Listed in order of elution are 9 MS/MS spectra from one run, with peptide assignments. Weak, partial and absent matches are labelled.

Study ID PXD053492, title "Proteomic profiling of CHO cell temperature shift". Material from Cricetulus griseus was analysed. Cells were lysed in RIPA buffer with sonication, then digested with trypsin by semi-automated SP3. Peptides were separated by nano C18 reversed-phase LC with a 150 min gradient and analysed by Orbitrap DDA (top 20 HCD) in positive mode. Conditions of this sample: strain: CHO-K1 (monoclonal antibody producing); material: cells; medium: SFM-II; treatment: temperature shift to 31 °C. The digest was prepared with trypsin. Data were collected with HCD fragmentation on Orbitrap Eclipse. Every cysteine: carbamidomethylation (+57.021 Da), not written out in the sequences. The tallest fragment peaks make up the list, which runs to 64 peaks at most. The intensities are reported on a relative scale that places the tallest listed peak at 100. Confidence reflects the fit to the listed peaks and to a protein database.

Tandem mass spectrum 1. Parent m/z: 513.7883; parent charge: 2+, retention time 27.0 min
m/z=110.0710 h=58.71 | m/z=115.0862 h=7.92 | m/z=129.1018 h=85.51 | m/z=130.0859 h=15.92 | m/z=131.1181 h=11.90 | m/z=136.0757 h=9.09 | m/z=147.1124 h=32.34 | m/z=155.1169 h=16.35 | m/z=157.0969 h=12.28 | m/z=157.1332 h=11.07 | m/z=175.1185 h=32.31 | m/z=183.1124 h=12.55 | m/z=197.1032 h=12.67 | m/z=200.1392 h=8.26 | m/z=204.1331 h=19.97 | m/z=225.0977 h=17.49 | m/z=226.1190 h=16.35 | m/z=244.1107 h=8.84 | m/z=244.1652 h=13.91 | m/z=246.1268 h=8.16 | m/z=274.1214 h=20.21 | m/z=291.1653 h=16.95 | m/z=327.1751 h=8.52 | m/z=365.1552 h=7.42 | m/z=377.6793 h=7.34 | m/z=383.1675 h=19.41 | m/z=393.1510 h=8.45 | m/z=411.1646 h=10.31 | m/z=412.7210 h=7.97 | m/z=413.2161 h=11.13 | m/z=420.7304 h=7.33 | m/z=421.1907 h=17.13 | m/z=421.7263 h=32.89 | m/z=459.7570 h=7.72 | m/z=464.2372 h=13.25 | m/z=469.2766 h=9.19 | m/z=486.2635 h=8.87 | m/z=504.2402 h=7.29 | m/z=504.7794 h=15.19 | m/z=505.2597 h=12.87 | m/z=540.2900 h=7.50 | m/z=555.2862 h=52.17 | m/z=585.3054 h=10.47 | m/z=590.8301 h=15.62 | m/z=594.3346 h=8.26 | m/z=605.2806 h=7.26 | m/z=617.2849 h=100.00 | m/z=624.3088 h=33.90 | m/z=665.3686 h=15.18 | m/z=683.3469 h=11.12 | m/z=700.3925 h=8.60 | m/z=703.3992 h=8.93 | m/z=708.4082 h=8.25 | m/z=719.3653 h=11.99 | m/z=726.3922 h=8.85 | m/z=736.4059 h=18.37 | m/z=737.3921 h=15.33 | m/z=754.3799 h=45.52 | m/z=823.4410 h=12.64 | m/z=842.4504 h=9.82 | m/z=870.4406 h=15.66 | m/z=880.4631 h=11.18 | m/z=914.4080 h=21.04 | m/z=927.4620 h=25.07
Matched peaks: 129.1018 y1-H2O+; 130.0859 y1-NH3+; 147.1124 y1+; 204.1331 y2+; 291.1653 y3+; 327.1751 b3+; 504.7794 parent-H2O++; 594.3346 b6+; 665.3686 b7+; 700.3925 y8+; 708.4082 a8+; 736.4059 b8+; 823.4410 b9+; 880.4631 b10+
First choice: [+42.0106]-AGRPAVAASGK
Chance of being right: 0.99
Chemical formula: C43H75N15O14
Stretches of unproven order: A1-R3, P4-V6
Likely interfering peptide: ICAQPGPER (2+), giving 175.1185 y1+; 274.1214 b2+; 555.2862 y5+; 683.3469 y6+; 754.3799 y7+; 914.4080 y8+

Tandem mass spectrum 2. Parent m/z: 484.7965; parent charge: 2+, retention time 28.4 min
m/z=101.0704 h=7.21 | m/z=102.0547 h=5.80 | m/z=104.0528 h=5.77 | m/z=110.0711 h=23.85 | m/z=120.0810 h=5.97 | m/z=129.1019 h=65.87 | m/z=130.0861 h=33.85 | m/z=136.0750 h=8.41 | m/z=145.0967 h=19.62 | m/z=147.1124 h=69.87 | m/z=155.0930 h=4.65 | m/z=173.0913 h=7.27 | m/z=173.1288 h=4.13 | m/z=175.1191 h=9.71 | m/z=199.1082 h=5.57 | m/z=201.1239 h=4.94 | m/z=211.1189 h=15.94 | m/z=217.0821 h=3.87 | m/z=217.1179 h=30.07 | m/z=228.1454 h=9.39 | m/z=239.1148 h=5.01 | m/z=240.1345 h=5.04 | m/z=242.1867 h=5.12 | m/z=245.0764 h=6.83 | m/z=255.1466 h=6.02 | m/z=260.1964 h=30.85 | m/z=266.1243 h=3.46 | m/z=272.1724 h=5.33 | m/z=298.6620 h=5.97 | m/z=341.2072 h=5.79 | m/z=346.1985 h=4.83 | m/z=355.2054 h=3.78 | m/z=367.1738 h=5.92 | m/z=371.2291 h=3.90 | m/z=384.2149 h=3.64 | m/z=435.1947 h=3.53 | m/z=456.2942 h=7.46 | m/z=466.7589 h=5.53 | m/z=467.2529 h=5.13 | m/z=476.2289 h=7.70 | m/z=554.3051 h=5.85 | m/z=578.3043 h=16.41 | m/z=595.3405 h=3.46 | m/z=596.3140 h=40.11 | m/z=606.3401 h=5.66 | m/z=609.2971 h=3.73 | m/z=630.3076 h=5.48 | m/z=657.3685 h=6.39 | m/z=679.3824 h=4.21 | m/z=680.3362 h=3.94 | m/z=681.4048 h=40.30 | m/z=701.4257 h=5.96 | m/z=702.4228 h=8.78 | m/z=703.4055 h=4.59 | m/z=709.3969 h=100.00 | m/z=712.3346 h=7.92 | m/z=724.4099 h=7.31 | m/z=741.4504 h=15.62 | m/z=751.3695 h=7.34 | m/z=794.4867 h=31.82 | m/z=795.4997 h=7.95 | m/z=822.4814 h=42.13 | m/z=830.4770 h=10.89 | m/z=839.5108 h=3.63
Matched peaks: 129.1019 y1-H2O+; 130.0861 y1-NH3+; 147.1124 y1+; 173.1288 internal SI-CO; 201.1239 internal SI; 211.1189 b2-NH3+; 228.1454 b2+; 242.1867 y2-H2O+; 255.1466 b5++; 260.1964 y2+; 298.6620 b6++; 346.1985 b7-H2O++; 355.2054 b7++; 371.2291 y7++; 578.3043 b6-H2O+; 595.3405 internal PSPSII; 596.3140 b6+; 681.4048 a7+; 709.3969 b7+; 741.4504 y7+; 794.4867 a8+; 822.4814 b8+
First choice: ARPSPSIIK
Chance of being right: 0.95
Chemical formula: C43H77N13O12
Stretches of unproven order: A1-R2, P3-P5

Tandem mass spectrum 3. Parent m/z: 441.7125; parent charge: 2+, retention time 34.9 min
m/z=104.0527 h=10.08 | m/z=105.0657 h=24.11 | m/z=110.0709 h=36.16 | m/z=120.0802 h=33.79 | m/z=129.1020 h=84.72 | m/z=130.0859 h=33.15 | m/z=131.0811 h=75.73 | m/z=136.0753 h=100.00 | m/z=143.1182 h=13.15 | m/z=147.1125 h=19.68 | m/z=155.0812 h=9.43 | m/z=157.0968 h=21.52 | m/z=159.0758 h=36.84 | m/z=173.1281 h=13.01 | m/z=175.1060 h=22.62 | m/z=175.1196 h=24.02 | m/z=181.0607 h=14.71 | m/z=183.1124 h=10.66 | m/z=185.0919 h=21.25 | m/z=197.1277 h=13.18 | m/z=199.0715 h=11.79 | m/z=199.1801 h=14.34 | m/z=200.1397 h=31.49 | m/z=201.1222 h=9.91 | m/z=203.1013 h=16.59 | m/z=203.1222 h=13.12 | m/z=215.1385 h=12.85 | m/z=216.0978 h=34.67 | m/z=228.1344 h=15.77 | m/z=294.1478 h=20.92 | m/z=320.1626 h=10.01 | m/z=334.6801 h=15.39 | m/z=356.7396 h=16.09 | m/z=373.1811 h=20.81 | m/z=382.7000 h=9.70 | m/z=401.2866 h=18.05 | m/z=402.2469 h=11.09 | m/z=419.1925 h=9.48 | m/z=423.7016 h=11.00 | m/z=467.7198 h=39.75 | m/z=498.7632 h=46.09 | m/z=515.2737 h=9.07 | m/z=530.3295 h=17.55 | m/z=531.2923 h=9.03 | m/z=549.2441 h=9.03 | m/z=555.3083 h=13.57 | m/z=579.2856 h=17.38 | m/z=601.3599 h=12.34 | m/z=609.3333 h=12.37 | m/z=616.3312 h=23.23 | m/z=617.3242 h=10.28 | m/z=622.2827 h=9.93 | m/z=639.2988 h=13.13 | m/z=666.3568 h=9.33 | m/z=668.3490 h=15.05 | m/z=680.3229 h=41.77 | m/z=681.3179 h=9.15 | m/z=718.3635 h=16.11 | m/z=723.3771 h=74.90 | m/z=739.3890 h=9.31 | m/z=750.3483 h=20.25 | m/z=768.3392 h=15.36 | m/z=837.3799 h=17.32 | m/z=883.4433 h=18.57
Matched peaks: 104.0527 imm(M); 129.1020 y1-H2O+; 130.0859 y1-NH3+; 147.1125 y1+; 175.1060 a2+; 185.0919 b2-H2O+; 203.1013 b2+; 294.1478 y2+; 579.2856 y5+; 616.3312 y6-CH4SO+; 680.3229 y6+
First choice: TTTGLDM[+15.9949]K
Chance of being right: 0.90
Chemical formula: C35H63N9O15S
Stretches of unproven order: G4-D6

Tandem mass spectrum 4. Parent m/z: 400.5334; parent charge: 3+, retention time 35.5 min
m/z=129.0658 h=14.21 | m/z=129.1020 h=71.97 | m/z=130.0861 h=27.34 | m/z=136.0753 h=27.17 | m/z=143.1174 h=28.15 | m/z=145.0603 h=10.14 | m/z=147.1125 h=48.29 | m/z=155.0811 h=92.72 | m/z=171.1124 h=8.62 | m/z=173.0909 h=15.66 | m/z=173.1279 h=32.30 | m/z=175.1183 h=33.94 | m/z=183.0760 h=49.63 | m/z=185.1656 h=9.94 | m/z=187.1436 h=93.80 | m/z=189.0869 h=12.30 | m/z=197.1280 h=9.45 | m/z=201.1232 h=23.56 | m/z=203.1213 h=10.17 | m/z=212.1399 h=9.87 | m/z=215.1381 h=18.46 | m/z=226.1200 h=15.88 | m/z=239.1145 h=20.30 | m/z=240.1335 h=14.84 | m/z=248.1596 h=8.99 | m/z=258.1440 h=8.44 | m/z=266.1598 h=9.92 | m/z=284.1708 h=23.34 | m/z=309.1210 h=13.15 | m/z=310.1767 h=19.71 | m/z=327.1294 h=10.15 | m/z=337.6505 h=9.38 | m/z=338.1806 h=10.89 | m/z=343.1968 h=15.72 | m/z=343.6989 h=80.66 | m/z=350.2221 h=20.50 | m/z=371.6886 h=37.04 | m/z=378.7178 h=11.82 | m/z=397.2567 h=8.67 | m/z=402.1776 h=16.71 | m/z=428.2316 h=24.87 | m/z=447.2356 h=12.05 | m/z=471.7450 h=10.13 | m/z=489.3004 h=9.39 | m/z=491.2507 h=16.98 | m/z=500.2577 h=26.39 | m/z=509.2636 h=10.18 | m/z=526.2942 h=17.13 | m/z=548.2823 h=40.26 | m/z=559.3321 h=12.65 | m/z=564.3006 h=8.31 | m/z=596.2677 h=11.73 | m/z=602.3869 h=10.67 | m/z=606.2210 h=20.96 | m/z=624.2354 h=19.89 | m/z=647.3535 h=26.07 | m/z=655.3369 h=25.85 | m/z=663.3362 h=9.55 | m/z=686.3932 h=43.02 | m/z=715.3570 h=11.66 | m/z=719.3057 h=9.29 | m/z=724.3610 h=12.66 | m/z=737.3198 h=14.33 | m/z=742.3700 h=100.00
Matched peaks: 129.1020 y1-H2O+; 130.0861 y1-NH3+; 147.1125 y1+; 173.0909 a2+; 183.0760 b2-H2O+; 240.1335 internal GSI-H2O; 258.1440 internal GSI; 266.1598 y2-H2O+; 284.1708 y2+; 327.1294 b4-H2O+; 371.6886 y6++; 397.2567 y3+; 428.2316 y7++; 471.7450 y8++; 491.2507 y9-H2O++; 500.2577 y9++; 509.2636 y4-NH3+; 526.2942 y4+; 655.3369 y5+; 724.3610 y6-H2O+; 742.3700 y6+
First choice: EAGSISEELHK
Chance of being right: 0.99
Chemical formula: C50H82N14O20
Stretches of unproven order: E1-A2

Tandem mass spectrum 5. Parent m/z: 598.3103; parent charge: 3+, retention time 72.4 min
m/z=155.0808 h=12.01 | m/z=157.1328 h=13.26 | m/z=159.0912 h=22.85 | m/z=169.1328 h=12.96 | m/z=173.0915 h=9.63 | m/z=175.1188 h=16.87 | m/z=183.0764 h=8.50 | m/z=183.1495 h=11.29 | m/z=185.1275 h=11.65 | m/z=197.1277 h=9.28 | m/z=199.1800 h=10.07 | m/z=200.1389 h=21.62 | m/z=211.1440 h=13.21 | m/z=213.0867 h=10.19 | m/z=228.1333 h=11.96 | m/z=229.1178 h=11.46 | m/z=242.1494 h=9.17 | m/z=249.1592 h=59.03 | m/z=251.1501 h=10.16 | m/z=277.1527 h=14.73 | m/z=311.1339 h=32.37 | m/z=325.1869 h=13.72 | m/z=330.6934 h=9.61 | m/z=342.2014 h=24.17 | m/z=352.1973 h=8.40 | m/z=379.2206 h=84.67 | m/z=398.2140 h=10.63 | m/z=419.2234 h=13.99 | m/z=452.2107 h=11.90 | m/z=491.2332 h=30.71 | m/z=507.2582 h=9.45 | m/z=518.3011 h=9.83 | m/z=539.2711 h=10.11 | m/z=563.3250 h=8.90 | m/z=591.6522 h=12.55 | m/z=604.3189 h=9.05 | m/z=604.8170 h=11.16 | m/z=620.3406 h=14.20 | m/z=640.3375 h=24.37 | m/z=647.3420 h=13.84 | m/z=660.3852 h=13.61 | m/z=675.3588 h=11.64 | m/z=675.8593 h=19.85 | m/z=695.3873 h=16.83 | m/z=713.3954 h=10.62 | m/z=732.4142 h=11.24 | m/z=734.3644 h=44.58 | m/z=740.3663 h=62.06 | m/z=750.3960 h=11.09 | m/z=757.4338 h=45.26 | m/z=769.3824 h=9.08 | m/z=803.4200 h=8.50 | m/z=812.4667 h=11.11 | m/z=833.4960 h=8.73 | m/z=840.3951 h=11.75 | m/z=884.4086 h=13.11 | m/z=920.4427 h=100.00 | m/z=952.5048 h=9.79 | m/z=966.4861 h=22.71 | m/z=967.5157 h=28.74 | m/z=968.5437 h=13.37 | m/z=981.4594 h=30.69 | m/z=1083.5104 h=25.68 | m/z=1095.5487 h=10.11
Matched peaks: 197.1277 b2-H2O+; 352.1973 b3+; 398.2140 y4+; 491.2332 y9++; 640.3375 y6+; 695.3873 b6-H2O+; 713.3954 b6+; 769.3824 y7+; 812.4667 b7+; 884.4086 y8+; 981.4594 y9+
First choice: TIHLTFVPDEEIGGHK
Chance of being right: 0.90
Chemical formula: C81H125N21O25
Stretches of unproven order: T1-H3, L4-F6, E11-I12, G13-K16
Likely interfering peptide: NLPLPPPPPPR (2+), giving 175.1188 y1+; 228.1333 b2+; 325.1869 b3+; 563.3250 y5+; 660.3852 y6+; 757.4338 y7+

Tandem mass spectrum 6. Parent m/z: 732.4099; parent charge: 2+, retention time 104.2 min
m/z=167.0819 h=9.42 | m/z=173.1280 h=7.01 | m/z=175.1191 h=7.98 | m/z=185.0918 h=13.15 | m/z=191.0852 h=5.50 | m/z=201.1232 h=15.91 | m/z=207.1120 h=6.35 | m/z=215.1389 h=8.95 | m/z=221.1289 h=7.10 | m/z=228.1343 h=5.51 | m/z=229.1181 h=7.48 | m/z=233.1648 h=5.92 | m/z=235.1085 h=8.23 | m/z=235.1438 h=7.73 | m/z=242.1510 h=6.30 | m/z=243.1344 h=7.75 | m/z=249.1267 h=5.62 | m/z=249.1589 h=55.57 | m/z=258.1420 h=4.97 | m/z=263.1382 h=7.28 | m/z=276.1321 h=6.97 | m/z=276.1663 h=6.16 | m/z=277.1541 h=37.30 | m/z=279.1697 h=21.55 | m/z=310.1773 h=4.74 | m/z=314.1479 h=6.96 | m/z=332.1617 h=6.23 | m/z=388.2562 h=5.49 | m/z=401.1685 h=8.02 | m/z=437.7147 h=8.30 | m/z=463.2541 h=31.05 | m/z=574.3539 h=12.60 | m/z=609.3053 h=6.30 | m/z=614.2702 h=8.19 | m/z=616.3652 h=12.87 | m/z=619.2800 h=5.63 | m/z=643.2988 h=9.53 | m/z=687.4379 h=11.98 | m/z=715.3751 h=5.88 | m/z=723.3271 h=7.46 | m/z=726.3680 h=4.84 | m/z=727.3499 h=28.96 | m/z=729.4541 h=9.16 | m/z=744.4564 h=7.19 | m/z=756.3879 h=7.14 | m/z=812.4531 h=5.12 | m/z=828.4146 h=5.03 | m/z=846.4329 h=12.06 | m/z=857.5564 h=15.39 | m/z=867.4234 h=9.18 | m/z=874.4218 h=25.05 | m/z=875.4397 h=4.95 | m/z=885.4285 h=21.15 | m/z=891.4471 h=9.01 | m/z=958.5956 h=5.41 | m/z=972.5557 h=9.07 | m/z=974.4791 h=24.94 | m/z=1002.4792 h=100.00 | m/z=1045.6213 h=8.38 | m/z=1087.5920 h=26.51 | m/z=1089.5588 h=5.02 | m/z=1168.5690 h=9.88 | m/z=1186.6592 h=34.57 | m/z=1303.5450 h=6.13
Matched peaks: 191.0852 a2+; 744.4564 y7+; 857.5564 y8+; 958.5956 y9+; 1045.6213 y10+
First choice: SMSLSTIAILNSVK
Chance of being right: 0.80
Likely interfering peptide: ERDLELEMGDDYILDLQK (3+), giving 388.2562 y3+; 616.3652 y5+; 729.4541 y6+; 756.3879 b6+; 885.4285 b7+; 1303.5450 b11+

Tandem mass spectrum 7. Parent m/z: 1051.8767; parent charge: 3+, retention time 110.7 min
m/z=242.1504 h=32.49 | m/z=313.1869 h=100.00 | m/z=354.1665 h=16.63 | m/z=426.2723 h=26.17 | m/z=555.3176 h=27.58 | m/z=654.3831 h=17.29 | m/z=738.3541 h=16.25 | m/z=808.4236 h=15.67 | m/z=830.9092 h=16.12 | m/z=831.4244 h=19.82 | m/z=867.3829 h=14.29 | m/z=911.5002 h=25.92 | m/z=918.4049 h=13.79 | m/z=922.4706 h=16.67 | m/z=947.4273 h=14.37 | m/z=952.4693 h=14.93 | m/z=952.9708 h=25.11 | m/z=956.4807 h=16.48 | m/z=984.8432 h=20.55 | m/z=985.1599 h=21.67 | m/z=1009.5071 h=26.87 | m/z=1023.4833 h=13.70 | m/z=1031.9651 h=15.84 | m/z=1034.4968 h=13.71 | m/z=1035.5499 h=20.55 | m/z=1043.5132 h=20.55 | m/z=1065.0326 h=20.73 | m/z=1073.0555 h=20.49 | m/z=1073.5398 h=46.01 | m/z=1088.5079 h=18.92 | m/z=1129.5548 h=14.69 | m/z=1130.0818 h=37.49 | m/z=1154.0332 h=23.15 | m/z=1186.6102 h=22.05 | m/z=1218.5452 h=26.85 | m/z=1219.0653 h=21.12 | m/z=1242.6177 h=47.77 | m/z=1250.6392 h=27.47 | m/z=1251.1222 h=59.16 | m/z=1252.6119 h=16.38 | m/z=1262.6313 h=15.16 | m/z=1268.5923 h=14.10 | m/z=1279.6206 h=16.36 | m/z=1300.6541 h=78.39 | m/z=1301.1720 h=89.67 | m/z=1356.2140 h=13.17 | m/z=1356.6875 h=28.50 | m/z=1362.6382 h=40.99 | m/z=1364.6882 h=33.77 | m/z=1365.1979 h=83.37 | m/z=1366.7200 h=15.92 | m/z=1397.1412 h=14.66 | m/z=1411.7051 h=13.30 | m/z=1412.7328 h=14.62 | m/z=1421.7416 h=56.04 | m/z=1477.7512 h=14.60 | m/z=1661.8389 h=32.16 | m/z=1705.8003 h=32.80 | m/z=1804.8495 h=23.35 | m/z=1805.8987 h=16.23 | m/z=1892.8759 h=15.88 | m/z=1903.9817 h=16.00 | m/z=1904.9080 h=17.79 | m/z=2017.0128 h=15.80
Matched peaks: 313.1869 b3+; 426.2723 b4+; 555.3176 b5+; 654.3831 b6+; 952.4693 y16++; 952.9708 y16++ M+1; 1073.0555 y18++; 1186.6102 y20++; 1250.6392 y21++; 1301.1720 b23-H2O++; 1362.6382 y11+; 1364.6882 y23++; 1365.1979 b24-H2O++; 1412.7328 y24-NH3++; 1705.8003 y14+; 1804.8495 y15+; 2017.0128 y17+
First choice: ALQLEVQNLQIVVSQQPNKDIMEQMEK
Chance of being right: 0.90
Chemical formula: C135H229N37O45S2
Stretches of unproven order: A1-Q3, N8-L9, S14-Q16, P17-K27

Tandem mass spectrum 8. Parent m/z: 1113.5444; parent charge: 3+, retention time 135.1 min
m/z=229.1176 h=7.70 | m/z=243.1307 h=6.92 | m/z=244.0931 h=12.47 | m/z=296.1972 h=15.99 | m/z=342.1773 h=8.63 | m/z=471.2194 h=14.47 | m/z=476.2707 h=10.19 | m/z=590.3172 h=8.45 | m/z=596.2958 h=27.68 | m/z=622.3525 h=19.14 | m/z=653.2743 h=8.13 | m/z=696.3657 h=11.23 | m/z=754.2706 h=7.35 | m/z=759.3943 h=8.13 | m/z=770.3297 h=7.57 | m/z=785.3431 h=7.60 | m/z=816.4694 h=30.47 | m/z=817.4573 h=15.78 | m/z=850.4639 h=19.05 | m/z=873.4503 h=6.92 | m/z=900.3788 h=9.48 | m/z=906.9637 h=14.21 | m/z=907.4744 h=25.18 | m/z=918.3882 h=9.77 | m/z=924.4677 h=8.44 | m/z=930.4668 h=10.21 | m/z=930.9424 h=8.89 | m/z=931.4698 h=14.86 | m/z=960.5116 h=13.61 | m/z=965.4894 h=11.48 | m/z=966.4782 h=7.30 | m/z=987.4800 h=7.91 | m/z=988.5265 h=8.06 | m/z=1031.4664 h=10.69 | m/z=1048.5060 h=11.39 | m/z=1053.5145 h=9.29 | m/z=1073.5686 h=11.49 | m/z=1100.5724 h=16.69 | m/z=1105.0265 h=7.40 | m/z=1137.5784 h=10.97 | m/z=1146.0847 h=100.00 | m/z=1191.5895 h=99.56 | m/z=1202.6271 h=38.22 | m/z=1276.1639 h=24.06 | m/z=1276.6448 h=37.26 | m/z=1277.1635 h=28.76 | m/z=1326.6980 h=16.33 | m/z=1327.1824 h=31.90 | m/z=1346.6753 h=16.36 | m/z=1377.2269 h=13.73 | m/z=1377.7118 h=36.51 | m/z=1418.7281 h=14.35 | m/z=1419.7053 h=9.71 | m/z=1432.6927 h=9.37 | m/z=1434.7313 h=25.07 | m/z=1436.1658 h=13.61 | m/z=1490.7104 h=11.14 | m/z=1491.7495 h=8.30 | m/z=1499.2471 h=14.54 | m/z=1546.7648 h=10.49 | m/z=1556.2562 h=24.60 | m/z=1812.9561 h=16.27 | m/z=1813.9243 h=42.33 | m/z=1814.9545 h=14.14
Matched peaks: 244.0931 internal NE; 342.1773 b3+; 471.2194 b4+; 476.2707 y4+; 590.3172 y5+; 596.2958 y10++; 770.3297 b7-H2O+; 850.4639 y7+; 918.3882 b8-NH3+; 965.4894 y8+; 1031.4664 b9-NH3+; 1048.5060 b9+; 1137.5784 y20-NH3++; 1146.0847 y20++; 1191.5895 y10+; 1202.6271 y21++; 1276.1639 y22++; 1326.6980 y23++; 1377.2269 y24++; 1418.7281 y13+; 1434.7313 y25++; 1490.7104 y26-NH3++; 1499.2471 y26++; 1556.2562 y27++
First choice: NLNEDTTFLPFTREELGGLPEDFLNSLEK
Chance of being right: 0.99
Chemical formula: C149H228N36O51
Stretches of unproven order: N1-L2, P10-L16, G17-L19, P20-E21, F23-L24, S26-K29

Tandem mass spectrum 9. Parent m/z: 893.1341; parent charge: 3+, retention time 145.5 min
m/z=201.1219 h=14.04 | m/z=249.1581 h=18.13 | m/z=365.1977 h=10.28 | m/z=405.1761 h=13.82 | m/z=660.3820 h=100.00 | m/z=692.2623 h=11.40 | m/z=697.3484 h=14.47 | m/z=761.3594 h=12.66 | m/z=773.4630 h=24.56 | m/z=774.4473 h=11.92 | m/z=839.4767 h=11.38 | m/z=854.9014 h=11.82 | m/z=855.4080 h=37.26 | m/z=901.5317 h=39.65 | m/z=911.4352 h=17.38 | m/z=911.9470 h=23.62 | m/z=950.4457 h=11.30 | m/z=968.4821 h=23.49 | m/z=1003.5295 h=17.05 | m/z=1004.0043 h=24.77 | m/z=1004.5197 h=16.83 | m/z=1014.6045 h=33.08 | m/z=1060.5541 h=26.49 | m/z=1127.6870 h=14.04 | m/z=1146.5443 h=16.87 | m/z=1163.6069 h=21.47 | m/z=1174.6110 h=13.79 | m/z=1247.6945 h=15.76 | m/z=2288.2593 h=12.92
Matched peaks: 405.1761 b3+; 660.3820 y5+; 773.4630 y6+; 1014.6045 y8+; 1127.6870 y9+; 1146.5443 b10+
First choice: QFELPMLTEGFQEILQIPFQLR
Chance of being right: 0.90
Chemical formula: C125H193N29O34S
Stretches of unproven order: Q1-E3, L4-G10, F11-E13, L15-Q16, P18-R22